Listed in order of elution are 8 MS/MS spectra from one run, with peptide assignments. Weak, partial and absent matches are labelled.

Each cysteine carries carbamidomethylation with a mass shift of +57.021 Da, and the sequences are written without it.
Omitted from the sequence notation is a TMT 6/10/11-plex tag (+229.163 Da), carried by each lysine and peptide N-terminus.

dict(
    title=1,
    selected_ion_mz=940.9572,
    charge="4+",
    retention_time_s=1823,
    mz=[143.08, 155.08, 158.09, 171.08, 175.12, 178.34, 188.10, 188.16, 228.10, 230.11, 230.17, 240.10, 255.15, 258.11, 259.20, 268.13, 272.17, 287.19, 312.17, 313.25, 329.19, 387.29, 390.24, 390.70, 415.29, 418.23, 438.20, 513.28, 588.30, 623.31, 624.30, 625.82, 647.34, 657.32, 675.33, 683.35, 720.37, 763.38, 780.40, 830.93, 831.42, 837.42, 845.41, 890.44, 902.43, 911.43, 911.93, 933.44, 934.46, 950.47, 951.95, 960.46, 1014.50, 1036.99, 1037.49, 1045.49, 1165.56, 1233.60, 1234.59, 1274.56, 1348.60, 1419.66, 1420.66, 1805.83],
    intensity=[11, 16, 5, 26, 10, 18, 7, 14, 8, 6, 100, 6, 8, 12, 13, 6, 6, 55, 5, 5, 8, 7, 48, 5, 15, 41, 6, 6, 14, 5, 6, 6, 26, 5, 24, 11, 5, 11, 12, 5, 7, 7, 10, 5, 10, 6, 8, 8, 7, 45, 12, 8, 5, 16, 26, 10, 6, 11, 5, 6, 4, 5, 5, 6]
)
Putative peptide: GMP(+15.99)GSP(+15.99)GGP(+15.99)GSDGKPGPP(+15.99)GSQGESGRP(+15.99)GPP(+15.99)GPSGPR (uncertain, 50%) / GMP(+15.99)GSP(+15.99)GGP(+15.99)GSDGKP(+15.99)GPPGSQGESGRP(+15.99)GPP(+15.99)GPSGPR (outside chance, 20%)
Too few site-determining ions to place the modification firmly.
Identified fragments for the first candidate: 230.17 (intact tag); 287.19 (b1); 390.24 (a2); 950.47 (y10); 418.23 (b2); 1037.49 (y22++ isotope); 171.08 (internal P(+15.99)G); 647.34 (a5); 675.33 (b5); 155.08 (internal PG); 1036.99 (y22++); 415.29 (internal GK); 588.30 (b4); 259.20 (a1); 780.40 (y8); 258.11 (internal P(+15.99)GS); 143.08 (internal P(+15.99)G-CO); 1233.60 (y13-NH3); 683.35 (y7); 763.38 (y8-NH3); 845.41 (b7); 175.12 (y1); 902.43 (b8); 911.93 (y19++ isotope); 933.44 (y10-NH3); 329.19 (y3); 228.10 (internal P(+15.99)GG); 255.15 (y2-NH3); 387.29 (internal GK-CO); 837.42 (y9); 272.17 (y2); 911.43 (y19++); 268.13 (internal GPP(+15.99)); 240.10 (internal P(+15.99)GS-H2O); 1274.56 (b12); 438.20 (internal P(+15.99)GPP(+15.99)G); 625.82 (y13++); 513.28 (y5); 1420.66 (y15-NH3 isotope); 657.32 (b5-H2O); 312.17 (y3-NH3); 1419.66 (y15-NH3); 158.09 (y1-NH3); 390.70 (y8++)

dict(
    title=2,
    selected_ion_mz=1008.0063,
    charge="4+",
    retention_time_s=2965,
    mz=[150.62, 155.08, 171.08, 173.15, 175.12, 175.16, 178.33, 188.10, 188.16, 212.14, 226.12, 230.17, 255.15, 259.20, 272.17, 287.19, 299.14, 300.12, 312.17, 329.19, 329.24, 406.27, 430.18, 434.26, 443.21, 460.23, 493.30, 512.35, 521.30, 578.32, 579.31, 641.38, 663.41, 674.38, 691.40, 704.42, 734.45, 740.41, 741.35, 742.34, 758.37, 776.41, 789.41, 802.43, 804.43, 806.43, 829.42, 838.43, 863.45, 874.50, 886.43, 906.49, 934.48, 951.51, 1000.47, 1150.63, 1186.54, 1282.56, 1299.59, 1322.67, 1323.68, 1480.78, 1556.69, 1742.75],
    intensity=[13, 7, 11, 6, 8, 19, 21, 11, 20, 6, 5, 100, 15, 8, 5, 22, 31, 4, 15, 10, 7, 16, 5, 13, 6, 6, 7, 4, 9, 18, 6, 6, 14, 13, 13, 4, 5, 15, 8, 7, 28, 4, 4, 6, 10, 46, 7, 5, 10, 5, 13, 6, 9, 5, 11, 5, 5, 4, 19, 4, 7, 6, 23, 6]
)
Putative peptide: no peptide assigned

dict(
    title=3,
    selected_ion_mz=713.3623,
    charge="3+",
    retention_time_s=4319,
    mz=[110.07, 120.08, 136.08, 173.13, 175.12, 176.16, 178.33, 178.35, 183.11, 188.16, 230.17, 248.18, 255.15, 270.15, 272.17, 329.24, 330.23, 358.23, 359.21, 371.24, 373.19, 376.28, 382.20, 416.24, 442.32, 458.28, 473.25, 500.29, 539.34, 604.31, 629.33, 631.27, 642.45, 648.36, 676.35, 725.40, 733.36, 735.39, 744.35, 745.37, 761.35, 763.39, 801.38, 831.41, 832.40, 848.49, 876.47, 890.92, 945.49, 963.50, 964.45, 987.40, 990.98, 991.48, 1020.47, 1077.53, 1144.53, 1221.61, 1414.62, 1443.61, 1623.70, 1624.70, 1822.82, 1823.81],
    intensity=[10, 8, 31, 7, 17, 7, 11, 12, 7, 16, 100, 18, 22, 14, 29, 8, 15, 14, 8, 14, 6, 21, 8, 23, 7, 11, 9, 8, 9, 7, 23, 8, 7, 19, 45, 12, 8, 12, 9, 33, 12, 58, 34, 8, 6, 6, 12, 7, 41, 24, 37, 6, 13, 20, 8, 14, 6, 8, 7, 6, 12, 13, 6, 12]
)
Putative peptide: QNCELFEQLGEYK, carrying a sodium ion in place of a proton (+21.982 Da) at an undetermined site (outside chance, 30%)
Identified fragments: 230.17 (intact tag); 745.37 (y10-NH3++); 136.08 (Y immonium); 376.28 (y1); 330.23 (a1); 358.23 (b1); 761.35 (b4); 725.40 (y4); 539.34 (y2); 120.08 (F immonium); 890.92 (y12++); 604.31 (a3)

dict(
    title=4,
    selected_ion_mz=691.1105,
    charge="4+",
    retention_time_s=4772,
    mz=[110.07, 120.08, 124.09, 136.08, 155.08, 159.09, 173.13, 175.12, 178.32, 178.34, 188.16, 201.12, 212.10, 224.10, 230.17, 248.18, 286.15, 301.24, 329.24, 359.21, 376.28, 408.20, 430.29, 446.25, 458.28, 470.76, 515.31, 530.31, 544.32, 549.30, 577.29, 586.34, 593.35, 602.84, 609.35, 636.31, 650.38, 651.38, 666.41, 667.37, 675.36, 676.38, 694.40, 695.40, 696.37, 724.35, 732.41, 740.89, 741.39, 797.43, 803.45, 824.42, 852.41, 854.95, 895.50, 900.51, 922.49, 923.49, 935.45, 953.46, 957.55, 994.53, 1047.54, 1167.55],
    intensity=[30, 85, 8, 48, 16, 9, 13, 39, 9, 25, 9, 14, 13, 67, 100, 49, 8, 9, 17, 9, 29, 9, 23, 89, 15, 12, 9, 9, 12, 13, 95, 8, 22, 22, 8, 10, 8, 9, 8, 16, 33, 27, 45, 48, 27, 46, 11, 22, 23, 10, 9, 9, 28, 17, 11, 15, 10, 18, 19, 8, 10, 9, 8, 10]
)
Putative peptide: TDMFQTVDLFEGKDMAAVQR with an M+1 precursor (secure, 99%)
Identified fragments: 230.17 (intact tag); 577.29 (b3); 446.25 (b2); 120.08 (F immonium); 724.35 (b4); 175.12 (y1); 675.36 (y6); 852.41 (b5); 602.84 (y9++); 740.89 (y11++); 935.45 (b6-H2O); 854.95 (y13++); 667.37 (y10++); 549.30 (a3); 544.32 (y5); 1167.55 (b8); 797.43 (y12++); 824.42 (a5); 530.31 (internal GKD); 953.46 (b6); 286.15 (y2-NH3)

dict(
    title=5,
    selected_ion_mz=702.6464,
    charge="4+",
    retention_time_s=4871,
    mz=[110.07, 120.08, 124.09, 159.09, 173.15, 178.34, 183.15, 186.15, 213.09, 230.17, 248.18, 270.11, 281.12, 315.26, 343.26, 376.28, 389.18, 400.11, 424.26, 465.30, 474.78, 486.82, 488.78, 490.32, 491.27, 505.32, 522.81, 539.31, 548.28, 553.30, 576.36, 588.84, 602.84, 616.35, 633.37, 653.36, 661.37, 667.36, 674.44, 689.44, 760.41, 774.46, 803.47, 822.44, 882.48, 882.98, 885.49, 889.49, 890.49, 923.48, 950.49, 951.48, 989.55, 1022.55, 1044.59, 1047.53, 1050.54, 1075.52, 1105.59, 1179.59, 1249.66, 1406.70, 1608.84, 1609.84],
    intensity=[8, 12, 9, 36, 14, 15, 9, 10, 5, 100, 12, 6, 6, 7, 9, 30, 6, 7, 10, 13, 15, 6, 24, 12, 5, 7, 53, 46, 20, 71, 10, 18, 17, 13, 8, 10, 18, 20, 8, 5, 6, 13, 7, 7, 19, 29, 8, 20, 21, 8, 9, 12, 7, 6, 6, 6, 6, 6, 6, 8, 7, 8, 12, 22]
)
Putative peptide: LNKDDPIGNINLAMEIAEK plus a sodium ion in place of a proton (+21.982 Da), site not determined (uncertain, 40%)
Identified fragments: 230.17 (intact tag); 522.81 (b5++); 376.28 (y1); 882.98 (y14++ isotope); 882.48 (y14++); 465.30 (b4++); 576.36 (y3); 343.26 (b1); 822.44 (y18+++); 315.26 (a1); 505.32 (y2); 689.44 (y4)

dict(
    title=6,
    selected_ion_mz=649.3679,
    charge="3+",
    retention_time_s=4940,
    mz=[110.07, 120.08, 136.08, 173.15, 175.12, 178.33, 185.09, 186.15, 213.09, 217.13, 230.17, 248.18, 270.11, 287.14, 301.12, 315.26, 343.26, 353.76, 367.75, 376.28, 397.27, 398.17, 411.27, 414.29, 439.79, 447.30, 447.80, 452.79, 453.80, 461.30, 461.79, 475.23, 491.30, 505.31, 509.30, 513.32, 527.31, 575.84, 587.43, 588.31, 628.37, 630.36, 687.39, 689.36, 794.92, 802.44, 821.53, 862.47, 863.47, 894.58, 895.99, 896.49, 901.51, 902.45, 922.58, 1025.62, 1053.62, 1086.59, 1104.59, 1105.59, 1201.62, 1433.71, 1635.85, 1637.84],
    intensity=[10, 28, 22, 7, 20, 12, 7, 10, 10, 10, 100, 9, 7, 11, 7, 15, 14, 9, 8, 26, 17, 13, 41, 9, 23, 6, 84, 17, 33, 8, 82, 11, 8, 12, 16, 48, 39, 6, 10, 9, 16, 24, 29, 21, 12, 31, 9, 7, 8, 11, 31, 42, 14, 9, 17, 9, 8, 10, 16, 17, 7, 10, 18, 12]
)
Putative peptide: no confident match

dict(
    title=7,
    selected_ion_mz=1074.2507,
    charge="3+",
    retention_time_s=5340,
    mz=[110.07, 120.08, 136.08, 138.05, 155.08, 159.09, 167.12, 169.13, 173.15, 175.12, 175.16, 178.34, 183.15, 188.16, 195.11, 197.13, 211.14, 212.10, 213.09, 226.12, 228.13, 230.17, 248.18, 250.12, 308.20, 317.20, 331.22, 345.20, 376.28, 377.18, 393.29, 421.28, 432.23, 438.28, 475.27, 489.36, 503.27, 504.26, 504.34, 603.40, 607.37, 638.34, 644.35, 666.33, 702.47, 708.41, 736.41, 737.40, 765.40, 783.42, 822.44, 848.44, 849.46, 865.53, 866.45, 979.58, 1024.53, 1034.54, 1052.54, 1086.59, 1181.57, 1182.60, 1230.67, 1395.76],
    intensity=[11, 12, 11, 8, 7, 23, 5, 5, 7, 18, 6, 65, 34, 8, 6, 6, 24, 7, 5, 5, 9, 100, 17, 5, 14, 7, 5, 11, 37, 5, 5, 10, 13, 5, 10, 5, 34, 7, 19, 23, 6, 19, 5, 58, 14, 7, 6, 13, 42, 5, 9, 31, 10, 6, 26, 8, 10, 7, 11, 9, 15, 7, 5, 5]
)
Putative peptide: DSAYVTWEPPIIDGGSPIINYVVQK with an M+1 precursor (secure, 98%)
Identified fragments: 230.17 (intact tag); 666.33 (b4); 765.40 (b5); 376.28 (y1); 183.15 (internal PI-CO); 503.27 (b3); 848.44 (b6-H2O); 866.45 (b6); 211.14 (internal PI); 159.09 (W immonium); 603.40 (y3); 504.34 (y2); 638.34 (a4); 1181.57 (b8); 308.20 (internal PPI); 702.47 (y4); 432.23 (b2); 345.20 (b1); 1052.54 (b7); 136.08 (Y immonium); 475.27 (a3); 421.28 (internal PPII); 228.13 (internal IN); 979.58 (y6); 317.20 (a1); 865.53 (y5); 195.11 (internal PP); 167.12 (internal PP-CO); 377.18 (internal NYV)

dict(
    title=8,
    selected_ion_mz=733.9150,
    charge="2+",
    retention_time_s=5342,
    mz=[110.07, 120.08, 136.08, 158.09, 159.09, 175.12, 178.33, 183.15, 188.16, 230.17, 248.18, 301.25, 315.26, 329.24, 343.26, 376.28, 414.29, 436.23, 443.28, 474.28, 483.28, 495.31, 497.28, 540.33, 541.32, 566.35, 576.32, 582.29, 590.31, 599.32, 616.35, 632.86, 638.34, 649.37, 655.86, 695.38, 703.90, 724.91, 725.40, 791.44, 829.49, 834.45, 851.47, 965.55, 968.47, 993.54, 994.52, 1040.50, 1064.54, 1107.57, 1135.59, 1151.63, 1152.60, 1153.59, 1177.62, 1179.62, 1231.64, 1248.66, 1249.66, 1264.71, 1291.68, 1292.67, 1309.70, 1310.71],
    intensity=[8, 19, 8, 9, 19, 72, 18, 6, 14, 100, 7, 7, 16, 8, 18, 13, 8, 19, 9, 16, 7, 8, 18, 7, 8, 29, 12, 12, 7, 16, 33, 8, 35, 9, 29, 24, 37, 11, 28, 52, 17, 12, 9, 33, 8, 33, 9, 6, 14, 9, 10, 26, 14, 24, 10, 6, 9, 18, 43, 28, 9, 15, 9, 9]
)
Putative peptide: LASDLLEWIR with a sodium ion in place of a proton (+21.982 Da); the site is not settled (probable, 90%)
Identified fragments: 230.17 (intact tag); 175.12 (y1); 993.54 (b7); 965.55 (a7); 616.35 (b4); 725.40 (precursor-NH3++); 1151.63 (a8); 159.09 (W immonium); 343.26 (b1); 474.28 (y3); 315.26 (a1); 834.45 (y6-NH3); 724.91 (precursor-H2O++); 158.09 (y1-NH3); 851.47 (y6); 414.29 (b2); 1179.62 (b8)

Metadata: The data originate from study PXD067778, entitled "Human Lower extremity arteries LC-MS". In terms of species, the sample is from Homo sapiens. Recorded for this sample: material: lower extremity artery. Proteins were digested with trypsin. The measurements used TripleTOF 5600 as the mass spectrometer and HCD for fragmentation.